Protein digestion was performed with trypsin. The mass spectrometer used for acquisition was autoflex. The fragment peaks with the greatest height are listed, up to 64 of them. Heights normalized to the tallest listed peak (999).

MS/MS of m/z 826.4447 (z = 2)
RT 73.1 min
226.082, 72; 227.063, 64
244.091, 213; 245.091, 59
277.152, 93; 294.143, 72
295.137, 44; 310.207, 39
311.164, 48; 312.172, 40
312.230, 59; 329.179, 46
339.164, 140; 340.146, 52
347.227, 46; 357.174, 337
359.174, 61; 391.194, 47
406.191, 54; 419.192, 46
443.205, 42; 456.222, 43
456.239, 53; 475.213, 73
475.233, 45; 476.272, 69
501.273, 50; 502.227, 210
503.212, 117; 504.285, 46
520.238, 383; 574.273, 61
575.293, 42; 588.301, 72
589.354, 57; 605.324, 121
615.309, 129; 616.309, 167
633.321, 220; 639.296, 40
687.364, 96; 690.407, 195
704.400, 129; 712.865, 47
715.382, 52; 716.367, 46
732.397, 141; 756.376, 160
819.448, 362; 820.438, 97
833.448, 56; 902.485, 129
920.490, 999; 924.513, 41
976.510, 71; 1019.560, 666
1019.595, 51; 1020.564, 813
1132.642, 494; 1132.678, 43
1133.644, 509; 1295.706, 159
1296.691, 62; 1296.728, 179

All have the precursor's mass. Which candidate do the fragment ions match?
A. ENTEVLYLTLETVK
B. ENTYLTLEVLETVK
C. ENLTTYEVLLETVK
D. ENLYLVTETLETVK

D

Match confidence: very high
Fragment annotation: b2-H2O (226.082), b2-NH3 (227.063), b2 (244.091), internal LY (277.152), a3 (329.179), b3-H2O (339.164), b3-NH3 (340.146), y3 (347.227), b3 (357.174), internal NLY (391.194), y4 (476.272), y9-H2O++ (501.273), b4-H2O (502.227), b4-NH3 (503.212), b4 (520.238), y5 (589.354), a5 (605.324), b5-H2O (615.309), b5 (633.321), y6 (690.407), a6 (704.400), b6 (732.397), y7 (819.448), b7 (833.448), y8-H2O (902.485), y8 (920.490), y9 (1019.560), y9 M+1 (1020.564), y10 (1132.642), y10 M+1 (1133.644), y11 (1295.706)